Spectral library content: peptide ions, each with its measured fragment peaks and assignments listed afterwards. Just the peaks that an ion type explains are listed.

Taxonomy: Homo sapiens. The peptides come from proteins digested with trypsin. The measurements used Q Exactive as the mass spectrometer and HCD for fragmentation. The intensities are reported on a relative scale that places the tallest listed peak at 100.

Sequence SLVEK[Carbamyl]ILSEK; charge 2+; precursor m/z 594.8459
84.044	3	imm(E-H2O)
84.081	6	imm(K-NH3)
86.096	24	imm(L/I)
102.055	3	imm(E)
129.102	7	y1-H2O
130.086	4	y1-NH3
147.112	9	y1
173.128	100	a2
199.180	2	internal-IL-CO
201.123	56	b2
227.175	2	internal-IL
229.117	8	internal-VE
258.144	5	y2-H2O
276.153	4	y2
283.139	3	internal-EK[Carbamyl]-H2O
300.190	6	b3
301.149	3	internal-EK[Carbamyl]
345.176	2	y3-H2O
363.186	23	y3
396.223	3	internal-EK[Carbamyl]I-H2O
400.219	5	internal-VEK[Carbamyl]
414.234	2	internal-EK[Carbamyl]I
429.232	2	b4
476.270	18	y4
513.300	2	internal-LVEK[Carbamyl]
571.341	2	y5-H2O
589.354	12	y5
743.428	9	y6-NH3
760.452	6	y6
872.470	13	y7-NH3
889.495	11	y7
971.538	11	y8-NH3
988.563	10	y8
Estimated confidence: 90%

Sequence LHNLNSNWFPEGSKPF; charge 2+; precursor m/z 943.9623
159.091	6	imm(W)
199.107	7	internal-PE-CO
216.133	10	internal-SK
223.154	16	a2
227.102	13	internal-PE
228.133	6	internal-NL
251.149	90	b2
252.109	8	internal-HN
255.145	11	internal-GSK-H2O
263.138	67	y2
273.154	11	internal-GSK
284.123	16	internal-PEG
347.180	9	b3-H2O
365.191	50	b3
371.155	28	internal-PEGS
391.233	12	y3
450.283	5	a4
478.274	17	b4
479.234	4	internal-HNLN
481.240	17	b8-H2O²⁺
499.249	100	internal-PEGSK
535.288	10	y5
592.320	9	b5
596.297	5	internal-PEGSKP
646.317	24	y6-H2O
679.353	7	b6
743.367	6	y7-H2O
761.380	61	y7
775.385	6	b7-H2O
776.369	6	b7-NH3
793.392	12	b7
908.444	14	y8
935.439	5	precursor-NH3²⁺
951.473	10	a8
962.446	11	b8-NH3
979.470	24	b8
1098.546	10	a9
1108.525	4	b9-H2O
1109.513	17	b9-NH3
1126.541	27	b9
1295.590	5	y11
1352.627	5	b11
1409.640	11	b12
1522.715	7	y13
1636.771	15	y14
1637.770	20	y14 isotope
Estimated confidence: 99%

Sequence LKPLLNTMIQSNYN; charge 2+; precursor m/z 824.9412
133.060	25	y1
136.075	100	imm(Y)
242.186	27	b2
278.113	23	y2-H2O
279.096	28	y2-NH3
296.123	65	y2
311.171	10	internal-LNT-H2O
324.228	31	internal-PLL
329.184	12	internal-LNT
347.138	13	internal-NTM
365.145	14	internal-SNY
438.270	25	internal-PLLN
452.322	12	b4
460.220	27	internal-LNTM
493.204	10	internal-QSNY
539.319	19	internal-PLLNT
607.250	11	y5-H2O
608.231	11	y5-NH3
670.356	36	internal-PLLNTM
780.496	17	b7
894.506	15	b8-NH3
911.529	48	b8
1024.612	41	b9
1152.680	16	b10
1353.740	25	b12
Estimated confidence: 99%